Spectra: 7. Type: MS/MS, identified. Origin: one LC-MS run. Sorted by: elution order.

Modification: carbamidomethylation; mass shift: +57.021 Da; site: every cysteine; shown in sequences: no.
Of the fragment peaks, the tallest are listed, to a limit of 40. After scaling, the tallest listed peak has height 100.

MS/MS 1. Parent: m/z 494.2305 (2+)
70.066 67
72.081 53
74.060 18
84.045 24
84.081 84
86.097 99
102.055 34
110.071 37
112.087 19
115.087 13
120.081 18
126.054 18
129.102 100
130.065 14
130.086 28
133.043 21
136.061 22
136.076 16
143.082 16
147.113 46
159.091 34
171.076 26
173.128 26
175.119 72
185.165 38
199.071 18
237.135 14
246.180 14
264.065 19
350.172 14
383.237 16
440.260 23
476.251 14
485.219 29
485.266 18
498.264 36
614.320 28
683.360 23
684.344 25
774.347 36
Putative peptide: ESSWDHVK
Est. probability: 99%
Ion assignments:
mz,ion
129.102,y1-H2O
84.081,immonium K-NH3
72.081,immonium V
147.113,y1
110.071,immonium H
498.264,y4
102.055,a1
159.091,immonium W
485.219,precursor-H2O^2
130.086,y1-NH3
684.344,y5
84.045,immonium E-H2O
199.071,b2-H2O
383.237,y3
246.180,y2

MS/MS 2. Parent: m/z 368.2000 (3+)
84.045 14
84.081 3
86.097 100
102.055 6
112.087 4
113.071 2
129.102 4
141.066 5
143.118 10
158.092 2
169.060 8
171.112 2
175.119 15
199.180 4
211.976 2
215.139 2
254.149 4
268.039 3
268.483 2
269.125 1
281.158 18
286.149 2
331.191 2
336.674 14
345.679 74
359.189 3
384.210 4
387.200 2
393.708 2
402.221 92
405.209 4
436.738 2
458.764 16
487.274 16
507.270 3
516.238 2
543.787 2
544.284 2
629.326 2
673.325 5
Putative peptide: EGLIERTER
Est. probability: 99%
Ion assignments:
mz,ion
86.097,immonium L/I
402.221,y6^2
345.679,y5^2
281.158,y4^2
487.274,y8^2
458.764,y7^2
175.119,y1
336.674,y5-H2O^2
84.045,immonium E-H2O
143.118,GL-CO internal
169.060,b2-H2O
102.055,a1
673.325,y5-NH3
405.209,y3
112.087,immonium R-NH3
544.284,y4-NH3
393.708,y6-NH3^2
387.200,y3-H2O
171.112,GL internal
516.238,ERTE internal
286.149,y2-H2O
268.483,y6^3
158.092,y1-NH3

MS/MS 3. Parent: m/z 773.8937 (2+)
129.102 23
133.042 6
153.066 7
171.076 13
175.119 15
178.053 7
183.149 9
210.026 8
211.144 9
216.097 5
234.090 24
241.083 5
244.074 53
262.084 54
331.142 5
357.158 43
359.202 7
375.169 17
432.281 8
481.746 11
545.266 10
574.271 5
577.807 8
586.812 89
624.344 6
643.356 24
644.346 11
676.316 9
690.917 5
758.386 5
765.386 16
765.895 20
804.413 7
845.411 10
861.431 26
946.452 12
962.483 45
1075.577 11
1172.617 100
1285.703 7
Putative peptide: CTLPLTGKQCVNR
Est. probability: 99%
Ion assignments:
mz,ion
1172.617,y10
586.812,y10^2
262.084,b2
244.074,b2-H2O
962.483,y8
357.158,b3-H2O
861.431,y7
234.090,a2
643.356,y11^2
765.895,precursor-NH3^2 isotope
375.169,b3
765.386,precursor-NH3^2
175.119,y1
1075.577,y9
481.746,y8^2
211.144,LP internal
183.149,LP-CO internal
676.316,y5
577.807,y10-H2O^2
804.413,y6
1285.703,y11
133.042,a1

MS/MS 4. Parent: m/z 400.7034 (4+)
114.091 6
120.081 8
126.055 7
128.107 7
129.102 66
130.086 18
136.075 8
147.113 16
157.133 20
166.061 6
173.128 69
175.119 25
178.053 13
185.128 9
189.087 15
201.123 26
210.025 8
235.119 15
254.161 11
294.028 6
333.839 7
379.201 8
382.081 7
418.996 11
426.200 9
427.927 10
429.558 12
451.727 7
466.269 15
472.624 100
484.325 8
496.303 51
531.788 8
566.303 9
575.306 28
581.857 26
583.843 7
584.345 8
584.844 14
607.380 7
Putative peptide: SEPHSLSSEALMRR
Est. probability: 90%
Ion assignments:
mz,ion
575.306,y10^2
175.119,y1
189.087,a2
429.558,y11^3
566.303,y10-H2O^2
531.788,y9^2

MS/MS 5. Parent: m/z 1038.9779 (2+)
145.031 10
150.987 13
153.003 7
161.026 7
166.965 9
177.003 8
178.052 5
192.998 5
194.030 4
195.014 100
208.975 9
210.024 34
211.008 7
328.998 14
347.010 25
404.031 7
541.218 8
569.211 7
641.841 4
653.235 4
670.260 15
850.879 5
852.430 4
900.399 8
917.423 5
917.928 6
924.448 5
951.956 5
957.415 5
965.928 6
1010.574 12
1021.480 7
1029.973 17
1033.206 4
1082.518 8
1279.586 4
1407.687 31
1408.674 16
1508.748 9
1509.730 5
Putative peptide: NEMGHTPLDYAREGEVMK
Est. probability: 90%
Ion assignments:
mz,ion
1407.687,y12
1029.973,precursor-H2O^2
670.260,b6
1508.748,y13
900.399,b16^2
1082.518,y9
541.218,a5
569.211,b5
965.928,b17^2
917.928,y16^2 isotope
957.415,b17-NH3^2
850.879,b15^2
917.423,y16^2
653.235,b6-NH3

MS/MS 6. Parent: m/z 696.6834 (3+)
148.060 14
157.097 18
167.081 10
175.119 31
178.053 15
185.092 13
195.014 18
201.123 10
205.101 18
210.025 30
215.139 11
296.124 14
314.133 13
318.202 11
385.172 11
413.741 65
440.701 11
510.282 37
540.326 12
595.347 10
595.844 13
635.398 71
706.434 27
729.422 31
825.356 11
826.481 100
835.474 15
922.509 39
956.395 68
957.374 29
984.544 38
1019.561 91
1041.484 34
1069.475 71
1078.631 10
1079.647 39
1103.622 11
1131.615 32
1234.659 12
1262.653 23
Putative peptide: TMDYRGTMIPSEAPLLHR
Est. probability: 90%
Ion assignments:
mz,ion
1019.561,y9
635.398,y5
1069.475,b9
956.395,b8
922.509,y8
510.282,y9^2
1041.484,a9
175.119,y1
706.434,y6
157.097,PS-CO internal
205.101,a2
835.474,y7
296.124,PSE-H2O internal
314.133,PSE internal
185.092,PS internal
318.202,y5^2
825.356,b7
385.172,PSEA internal
167.081,PS-H2O internal
Probably co-isolated: VALRTLGDTGFMPPDKITR (3+), giving y6 729.422, b8 826.481, b10 984.544, b11 1131.615, b12 1262.653

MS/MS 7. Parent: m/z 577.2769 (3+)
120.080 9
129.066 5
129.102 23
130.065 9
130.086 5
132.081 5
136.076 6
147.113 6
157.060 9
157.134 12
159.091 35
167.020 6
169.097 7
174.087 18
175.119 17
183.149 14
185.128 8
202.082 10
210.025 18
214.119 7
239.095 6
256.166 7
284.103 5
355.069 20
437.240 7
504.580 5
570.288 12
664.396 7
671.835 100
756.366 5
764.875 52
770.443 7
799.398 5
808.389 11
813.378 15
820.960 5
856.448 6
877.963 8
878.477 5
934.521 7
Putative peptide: NSWGEPWGERGWLR
Est. probability: 90%
Ion assignments:
mz,ion
671.835,y11^2
764.875,y12^2
159.091,immonium W
174.087,a2
175.119,y1
570.288,y9-NH3^2
808.389,y13^2
202.082,b2
437.240,y7^2
856.448,y7-NH3
756.366,y12-NH3^2

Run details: Organisms in this study: Homo sapiens and Mus musculus. Digestion protease: trypsin. The data come from Q Exactive.